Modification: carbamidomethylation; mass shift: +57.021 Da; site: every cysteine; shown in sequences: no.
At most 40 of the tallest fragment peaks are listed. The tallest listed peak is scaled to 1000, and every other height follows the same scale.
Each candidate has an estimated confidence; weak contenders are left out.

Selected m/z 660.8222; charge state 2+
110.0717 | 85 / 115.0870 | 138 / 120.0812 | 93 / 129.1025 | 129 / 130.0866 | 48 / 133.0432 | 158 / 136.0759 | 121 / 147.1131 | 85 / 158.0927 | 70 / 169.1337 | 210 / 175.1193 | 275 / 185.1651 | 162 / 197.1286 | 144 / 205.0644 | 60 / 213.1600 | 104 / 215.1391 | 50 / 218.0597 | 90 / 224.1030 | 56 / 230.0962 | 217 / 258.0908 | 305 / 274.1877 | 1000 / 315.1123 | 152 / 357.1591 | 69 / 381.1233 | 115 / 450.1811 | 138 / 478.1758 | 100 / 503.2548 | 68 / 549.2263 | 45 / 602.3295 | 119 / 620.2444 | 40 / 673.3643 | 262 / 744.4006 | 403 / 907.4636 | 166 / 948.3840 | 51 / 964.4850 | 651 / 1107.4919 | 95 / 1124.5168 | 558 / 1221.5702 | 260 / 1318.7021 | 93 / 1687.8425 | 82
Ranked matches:
- VPCGYAAVNDVR, 99%
Elemental formula: C56H89N17O18S
Calculated monoisotopic mass: 1319.6292 Da
Matched intensity: 79%
Matched peaks:
* 133.0432 = imm. C(cam)
* 136.0759 = imm. Y
* 158.0927 = y1-17
* 169.1337 = a2
* 175.1193 = y1
* 197.1286 = b2
* 218.0597 = internal-CG
* 230.0962 = internal-PC-28
* 258.0908 = internal-PC
* 274.1877 = y2
* 315.1123 = internal-PCG
* 357.1591 = b3
* 381.1233 = internal-CGY
* 478.1758 = internal-PCGY
* 503.2548 = y4
* 602.3295 = y5
* 673.3643 = y6
* 744.4006 = y7
* 907.4636 = y8
* 964.4850 = y9
* 1107.4919 = y10-17
* 1124.5168 = y10
* 1221.5702 = y11

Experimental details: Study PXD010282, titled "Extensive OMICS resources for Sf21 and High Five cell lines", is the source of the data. The study covers Spodoptera frugiperda and Trichoplusia ni. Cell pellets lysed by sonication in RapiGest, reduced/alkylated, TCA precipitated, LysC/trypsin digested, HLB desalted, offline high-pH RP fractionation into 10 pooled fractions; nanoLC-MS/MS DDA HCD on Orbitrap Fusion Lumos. The sample: strain: Sf21; material: cells; extract: tryptic peptides, high pH reversed-phase prefractionated; method: MaxQuant Andromeda peak list, HCD FTMS. Cleaved with trypsin. These are deconvoluted peaks, so an ion of higher charge, the precursor included, can appear at its 1+ m/z.